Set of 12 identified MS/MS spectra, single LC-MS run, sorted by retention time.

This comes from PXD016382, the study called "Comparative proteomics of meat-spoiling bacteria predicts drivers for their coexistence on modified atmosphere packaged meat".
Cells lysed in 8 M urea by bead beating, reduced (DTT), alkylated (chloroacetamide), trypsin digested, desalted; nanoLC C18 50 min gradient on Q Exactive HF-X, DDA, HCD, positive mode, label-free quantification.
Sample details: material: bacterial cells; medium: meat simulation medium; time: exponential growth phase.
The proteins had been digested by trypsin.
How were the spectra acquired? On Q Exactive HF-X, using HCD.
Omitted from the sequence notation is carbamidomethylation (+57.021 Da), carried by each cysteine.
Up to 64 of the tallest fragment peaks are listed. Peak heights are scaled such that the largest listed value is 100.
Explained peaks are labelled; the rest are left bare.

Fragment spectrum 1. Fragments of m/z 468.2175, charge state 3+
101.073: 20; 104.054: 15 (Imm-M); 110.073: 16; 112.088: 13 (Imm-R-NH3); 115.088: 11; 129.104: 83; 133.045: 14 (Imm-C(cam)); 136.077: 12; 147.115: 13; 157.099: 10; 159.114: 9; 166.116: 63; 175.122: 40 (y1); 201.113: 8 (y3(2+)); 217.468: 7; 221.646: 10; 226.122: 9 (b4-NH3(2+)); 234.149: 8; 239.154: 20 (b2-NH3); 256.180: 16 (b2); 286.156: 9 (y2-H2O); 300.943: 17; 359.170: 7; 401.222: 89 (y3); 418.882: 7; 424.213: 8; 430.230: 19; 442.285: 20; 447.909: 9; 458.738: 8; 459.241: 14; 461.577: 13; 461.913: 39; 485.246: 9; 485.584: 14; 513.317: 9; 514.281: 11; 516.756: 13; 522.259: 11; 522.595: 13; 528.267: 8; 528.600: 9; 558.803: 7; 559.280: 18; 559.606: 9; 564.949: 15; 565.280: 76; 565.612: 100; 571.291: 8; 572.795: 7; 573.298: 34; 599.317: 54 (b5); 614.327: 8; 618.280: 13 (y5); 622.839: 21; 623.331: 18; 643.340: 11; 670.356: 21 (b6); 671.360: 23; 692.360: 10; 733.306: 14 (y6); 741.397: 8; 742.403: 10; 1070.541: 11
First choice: VRPDMADGCPER [very likely]
Elemental formula: C55H91N19O20S2; Stretches of unproven order: V1-R2, P3-M5, G8-C9, P10-E11

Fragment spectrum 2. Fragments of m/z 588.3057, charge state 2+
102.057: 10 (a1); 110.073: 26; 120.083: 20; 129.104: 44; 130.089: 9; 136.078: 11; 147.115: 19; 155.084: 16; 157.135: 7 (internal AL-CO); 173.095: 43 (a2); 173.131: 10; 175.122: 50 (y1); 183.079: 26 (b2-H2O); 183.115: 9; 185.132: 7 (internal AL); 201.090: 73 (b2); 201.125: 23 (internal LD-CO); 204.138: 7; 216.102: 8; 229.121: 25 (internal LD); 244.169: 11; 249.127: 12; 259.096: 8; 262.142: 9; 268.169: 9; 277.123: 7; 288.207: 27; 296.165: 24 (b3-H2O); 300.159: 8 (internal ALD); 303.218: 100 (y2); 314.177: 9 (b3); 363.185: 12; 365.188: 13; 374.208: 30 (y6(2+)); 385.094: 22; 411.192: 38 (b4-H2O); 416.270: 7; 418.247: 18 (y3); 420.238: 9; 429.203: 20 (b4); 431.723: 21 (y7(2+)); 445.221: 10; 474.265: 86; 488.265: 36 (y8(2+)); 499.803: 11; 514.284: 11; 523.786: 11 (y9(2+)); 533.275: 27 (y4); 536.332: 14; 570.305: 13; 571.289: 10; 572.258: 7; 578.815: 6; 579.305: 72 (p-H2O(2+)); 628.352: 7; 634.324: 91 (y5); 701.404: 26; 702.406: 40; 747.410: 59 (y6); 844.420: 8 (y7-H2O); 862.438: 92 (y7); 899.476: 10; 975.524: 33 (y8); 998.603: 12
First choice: EALDLTDDKR [near certain]
Elemental formula: C48H82N14O20; Stretches of unproven order: none

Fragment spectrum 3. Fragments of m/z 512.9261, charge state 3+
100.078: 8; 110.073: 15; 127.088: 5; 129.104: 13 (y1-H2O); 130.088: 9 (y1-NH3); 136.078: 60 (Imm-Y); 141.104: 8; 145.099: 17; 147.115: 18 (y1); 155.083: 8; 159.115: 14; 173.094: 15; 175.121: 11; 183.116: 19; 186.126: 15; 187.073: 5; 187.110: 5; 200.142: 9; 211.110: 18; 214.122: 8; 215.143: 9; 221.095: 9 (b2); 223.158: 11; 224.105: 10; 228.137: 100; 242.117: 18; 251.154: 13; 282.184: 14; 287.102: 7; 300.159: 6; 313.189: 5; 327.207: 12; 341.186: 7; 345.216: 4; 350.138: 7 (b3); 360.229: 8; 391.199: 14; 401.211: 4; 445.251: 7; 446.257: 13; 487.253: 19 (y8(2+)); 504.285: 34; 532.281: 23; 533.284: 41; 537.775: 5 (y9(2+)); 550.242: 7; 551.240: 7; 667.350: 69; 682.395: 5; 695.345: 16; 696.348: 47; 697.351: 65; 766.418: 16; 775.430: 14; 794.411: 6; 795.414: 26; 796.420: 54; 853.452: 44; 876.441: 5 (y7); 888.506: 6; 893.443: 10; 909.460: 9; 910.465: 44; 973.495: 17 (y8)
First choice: YGEITPEDEDKIK [very likely]
Elemental formula: C67H105N15O26; Stretches of unproven order: Y1-G2, E7-I12
Apparently also in the isolation window: ATSVYLTDR, 2+, precursor 513.28. Ions: b2 173.094, y1 175.121, y3 391.199, y4 504.285, y5 667.350, y6 766.418, y7 853.452

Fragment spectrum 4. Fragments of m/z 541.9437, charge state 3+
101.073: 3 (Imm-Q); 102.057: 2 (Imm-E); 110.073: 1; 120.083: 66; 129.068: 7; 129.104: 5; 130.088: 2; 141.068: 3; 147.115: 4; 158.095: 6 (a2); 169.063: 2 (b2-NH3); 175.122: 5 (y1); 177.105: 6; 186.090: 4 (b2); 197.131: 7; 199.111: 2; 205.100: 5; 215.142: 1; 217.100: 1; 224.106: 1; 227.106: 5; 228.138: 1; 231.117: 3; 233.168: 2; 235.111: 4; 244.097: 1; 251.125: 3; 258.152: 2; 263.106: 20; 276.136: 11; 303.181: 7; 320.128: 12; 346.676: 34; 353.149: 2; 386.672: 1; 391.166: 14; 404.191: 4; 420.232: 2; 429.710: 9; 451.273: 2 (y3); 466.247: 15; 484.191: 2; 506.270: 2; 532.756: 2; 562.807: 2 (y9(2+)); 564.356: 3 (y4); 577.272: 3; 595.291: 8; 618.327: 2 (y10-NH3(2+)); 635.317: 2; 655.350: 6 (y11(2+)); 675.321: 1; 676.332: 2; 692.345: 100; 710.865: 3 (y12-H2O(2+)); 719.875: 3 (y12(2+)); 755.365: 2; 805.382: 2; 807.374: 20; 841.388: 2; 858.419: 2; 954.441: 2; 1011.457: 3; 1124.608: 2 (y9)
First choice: NAEGQDDTTKLYLR [very likely]
Elemental formula: C68H110N20O26; Stretches of unproven order: N1-A2, G4-Q5, D6-K10, Y12-L13

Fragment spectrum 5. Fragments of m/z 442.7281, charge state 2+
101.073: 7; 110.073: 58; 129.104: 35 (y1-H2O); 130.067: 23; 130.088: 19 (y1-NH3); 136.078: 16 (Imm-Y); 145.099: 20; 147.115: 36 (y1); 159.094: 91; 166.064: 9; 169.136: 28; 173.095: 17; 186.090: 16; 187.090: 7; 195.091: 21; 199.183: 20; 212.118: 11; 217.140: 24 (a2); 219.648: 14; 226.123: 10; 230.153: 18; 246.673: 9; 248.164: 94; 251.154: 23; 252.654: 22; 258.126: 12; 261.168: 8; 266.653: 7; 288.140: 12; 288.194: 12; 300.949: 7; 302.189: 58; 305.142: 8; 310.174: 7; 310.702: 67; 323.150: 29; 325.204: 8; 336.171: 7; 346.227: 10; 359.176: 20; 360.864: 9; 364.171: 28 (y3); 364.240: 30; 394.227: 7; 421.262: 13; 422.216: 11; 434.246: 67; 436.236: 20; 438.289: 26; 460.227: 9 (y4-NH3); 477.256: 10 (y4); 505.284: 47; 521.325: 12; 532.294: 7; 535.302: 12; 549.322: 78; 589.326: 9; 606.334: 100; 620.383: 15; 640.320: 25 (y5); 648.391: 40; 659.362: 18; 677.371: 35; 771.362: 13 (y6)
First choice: IMYICGK [very likely]
Elemental formula: C39H65N9O10S2; Stretches of unproven order: C5-G6
Apparently also in the isolation window: LLHGQVATAWTK, 3+, precursor 442.26. Ions: y2 248.164, b3 364.240, b4 421.262, y3 434.246, y4 505.284, b5 549.322, y5 606.334, b6 648.391, y6 677.371

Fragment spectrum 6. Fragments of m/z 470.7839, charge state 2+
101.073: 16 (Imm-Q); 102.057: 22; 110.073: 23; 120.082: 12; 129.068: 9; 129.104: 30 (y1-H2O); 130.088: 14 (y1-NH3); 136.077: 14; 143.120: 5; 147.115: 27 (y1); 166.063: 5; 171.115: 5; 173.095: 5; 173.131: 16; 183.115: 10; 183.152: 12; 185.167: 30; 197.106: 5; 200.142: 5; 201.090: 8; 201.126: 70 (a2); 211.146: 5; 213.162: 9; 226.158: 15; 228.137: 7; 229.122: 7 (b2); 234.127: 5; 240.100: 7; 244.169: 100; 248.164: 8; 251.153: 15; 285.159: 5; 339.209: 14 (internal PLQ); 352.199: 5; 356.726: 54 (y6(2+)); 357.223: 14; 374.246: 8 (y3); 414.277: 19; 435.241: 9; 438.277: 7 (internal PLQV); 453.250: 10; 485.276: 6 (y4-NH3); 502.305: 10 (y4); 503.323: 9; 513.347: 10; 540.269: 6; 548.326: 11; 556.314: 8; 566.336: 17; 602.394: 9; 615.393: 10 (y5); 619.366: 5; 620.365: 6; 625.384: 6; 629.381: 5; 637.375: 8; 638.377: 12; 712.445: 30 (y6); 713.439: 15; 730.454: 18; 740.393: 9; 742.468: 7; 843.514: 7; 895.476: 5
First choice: DLPLQVQK [near certain]
Elemental formula: C42H73N11O13; Stretches of unproven order: D1-L2, V6-Q7
Apparently also in the isolation window: IHTTLAEQVGIPK, 3+, precursor 469.61. Ions: y2 244.169, b2 251.153, y4 414.277, b4 453.250, y5 513.347, b5 566.336, b6 637.375

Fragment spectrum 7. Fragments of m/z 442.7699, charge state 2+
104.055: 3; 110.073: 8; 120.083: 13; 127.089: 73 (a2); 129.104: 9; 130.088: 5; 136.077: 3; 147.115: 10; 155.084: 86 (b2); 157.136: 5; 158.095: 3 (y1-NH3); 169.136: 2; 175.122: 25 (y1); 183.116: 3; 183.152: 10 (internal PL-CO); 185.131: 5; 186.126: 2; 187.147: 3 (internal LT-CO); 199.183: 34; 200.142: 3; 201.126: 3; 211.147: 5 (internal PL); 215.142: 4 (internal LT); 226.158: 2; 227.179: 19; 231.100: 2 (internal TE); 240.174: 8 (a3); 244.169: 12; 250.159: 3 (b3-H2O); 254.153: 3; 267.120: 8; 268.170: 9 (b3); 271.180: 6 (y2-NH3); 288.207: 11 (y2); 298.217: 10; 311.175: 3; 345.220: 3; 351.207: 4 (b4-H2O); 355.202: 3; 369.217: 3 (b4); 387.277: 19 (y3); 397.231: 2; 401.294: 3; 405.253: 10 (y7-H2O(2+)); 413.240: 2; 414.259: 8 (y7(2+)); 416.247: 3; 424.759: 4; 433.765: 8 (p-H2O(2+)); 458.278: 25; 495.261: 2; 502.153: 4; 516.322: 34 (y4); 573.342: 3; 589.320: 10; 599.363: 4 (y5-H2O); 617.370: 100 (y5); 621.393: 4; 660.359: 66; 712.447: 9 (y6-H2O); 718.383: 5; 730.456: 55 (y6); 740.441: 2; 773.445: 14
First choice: GPLTEVLR [near certain]
Elemental formula: C39H69N11O12; Stretches of unproven order: none

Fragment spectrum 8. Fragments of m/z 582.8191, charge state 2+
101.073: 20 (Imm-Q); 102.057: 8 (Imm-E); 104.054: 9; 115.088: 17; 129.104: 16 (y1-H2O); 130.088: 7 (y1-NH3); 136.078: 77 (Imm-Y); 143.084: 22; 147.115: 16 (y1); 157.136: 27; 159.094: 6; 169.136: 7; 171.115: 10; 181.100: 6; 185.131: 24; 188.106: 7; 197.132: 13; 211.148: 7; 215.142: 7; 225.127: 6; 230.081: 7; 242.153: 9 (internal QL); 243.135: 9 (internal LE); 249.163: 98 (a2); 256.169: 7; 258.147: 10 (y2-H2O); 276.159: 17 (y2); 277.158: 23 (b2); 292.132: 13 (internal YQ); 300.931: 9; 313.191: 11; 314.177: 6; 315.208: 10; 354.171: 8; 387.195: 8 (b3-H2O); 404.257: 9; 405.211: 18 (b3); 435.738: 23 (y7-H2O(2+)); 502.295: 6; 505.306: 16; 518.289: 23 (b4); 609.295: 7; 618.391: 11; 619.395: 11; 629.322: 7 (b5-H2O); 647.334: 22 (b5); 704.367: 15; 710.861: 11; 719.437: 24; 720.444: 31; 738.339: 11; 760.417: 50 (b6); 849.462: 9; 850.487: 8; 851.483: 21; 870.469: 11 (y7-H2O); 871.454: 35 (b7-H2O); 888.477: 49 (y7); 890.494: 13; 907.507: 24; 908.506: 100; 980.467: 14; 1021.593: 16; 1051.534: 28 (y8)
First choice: LYQLELEEK [near certain]
Elemental formula: C53H85N11O18; Stretches of unproven order: none

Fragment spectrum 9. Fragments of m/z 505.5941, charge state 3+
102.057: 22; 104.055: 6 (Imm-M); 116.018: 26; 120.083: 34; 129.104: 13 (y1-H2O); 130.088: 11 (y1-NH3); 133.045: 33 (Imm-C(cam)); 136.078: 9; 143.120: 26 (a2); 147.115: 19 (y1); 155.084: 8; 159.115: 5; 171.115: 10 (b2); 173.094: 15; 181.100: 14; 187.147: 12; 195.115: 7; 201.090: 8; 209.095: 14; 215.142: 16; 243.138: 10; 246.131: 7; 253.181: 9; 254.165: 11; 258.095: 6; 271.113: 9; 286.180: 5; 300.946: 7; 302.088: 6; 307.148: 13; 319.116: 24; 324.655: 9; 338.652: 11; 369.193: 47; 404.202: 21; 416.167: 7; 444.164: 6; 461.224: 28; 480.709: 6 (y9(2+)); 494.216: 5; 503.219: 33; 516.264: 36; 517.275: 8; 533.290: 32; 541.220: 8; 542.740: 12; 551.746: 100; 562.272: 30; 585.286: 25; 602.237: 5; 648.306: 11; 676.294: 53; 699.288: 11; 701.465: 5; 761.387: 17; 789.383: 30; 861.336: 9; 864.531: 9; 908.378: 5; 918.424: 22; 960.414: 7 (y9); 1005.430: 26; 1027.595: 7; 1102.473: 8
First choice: GITLAVVCDGMGGHK [very likely]
Elemental formula: C63H107N19O20S2; Stretches of unproven order: G1-I2, T3-V6, V7-H14

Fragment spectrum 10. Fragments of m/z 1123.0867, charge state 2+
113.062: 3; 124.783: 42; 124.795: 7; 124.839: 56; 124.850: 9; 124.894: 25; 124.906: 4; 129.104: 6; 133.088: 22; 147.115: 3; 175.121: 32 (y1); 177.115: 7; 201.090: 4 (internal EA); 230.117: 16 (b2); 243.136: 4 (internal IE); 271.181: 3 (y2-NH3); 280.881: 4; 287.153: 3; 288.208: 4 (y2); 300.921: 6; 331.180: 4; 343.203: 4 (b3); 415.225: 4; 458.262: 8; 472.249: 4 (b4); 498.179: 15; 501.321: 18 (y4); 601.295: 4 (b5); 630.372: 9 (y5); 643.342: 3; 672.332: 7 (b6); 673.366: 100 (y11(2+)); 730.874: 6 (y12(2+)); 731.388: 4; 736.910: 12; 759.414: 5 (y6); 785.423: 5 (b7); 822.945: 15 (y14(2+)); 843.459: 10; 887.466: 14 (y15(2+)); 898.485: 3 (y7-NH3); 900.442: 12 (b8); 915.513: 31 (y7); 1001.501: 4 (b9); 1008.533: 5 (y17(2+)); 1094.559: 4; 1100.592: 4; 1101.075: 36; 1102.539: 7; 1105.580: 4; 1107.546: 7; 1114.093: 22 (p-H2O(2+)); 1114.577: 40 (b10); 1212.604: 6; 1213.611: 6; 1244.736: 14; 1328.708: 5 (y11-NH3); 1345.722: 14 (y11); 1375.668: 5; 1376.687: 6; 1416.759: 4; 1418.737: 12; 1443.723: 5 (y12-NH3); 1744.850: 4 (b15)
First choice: TQIEEALDTLTDREENVLR [near certain]
Elemental formula: C93H157N27O37; Stretches of unproven order: T1-Q2, T11-D12, N16-V17

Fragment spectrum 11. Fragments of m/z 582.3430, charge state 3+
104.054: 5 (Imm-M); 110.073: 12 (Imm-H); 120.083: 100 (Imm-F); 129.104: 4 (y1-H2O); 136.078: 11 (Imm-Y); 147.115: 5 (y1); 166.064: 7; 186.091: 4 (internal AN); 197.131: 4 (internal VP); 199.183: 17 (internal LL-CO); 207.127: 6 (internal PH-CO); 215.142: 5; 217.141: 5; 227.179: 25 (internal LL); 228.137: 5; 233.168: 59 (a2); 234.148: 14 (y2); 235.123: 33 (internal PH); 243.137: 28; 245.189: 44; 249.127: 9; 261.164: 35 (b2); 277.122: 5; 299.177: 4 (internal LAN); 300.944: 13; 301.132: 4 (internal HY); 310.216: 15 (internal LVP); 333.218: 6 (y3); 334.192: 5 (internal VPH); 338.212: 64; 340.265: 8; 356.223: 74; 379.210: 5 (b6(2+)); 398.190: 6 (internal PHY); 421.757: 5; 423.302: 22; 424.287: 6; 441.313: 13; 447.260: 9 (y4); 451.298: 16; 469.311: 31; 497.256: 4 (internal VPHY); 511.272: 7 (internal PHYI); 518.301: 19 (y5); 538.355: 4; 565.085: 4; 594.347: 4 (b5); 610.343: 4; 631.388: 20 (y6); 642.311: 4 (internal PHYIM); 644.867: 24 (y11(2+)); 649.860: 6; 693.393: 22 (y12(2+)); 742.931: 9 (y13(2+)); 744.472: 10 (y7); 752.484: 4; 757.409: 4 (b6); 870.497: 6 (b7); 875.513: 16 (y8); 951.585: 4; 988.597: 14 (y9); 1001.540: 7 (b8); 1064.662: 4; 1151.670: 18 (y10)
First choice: FLVPHYIMLLANVSK [near certain]
Elemental formula: C84H133N19O19S; Stretches of unproven order: F1-L2

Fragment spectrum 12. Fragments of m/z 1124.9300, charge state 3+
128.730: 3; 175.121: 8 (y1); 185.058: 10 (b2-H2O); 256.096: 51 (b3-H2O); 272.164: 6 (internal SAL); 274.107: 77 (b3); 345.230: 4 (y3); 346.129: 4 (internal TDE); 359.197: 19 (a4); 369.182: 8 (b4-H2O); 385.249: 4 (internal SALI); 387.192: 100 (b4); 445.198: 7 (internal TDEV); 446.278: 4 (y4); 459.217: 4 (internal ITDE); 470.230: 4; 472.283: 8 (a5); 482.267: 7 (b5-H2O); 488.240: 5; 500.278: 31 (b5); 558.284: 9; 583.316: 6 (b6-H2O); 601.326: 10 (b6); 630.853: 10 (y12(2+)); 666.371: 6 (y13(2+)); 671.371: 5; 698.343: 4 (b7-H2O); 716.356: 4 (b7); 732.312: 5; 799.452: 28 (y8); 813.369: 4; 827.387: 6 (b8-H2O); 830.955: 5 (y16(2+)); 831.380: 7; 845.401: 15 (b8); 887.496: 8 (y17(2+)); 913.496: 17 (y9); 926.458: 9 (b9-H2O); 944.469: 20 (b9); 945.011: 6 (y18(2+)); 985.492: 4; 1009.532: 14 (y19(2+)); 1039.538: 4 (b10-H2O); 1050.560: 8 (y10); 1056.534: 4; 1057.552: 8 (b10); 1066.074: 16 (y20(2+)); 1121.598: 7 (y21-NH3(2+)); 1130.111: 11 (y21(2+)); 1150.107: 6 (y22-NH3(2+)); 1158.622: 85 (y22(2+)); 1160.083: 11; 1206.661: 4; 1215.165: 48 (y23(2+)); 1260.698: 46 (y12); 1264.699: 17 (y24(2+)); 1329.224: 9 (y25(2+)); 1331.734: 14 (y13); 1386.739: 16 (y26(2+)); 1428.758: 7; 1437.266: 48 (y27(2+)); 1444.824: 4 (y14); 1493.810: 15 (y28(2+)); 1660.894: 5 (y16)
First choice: DSALITDEVLGQIEDLSELAPLHNPANATGIR [near certain]
Elemental formula: C145H238N40O52; Stretches of unproven order: D1-A3, S17-E18, P21-L22, P25-A28, G30-I31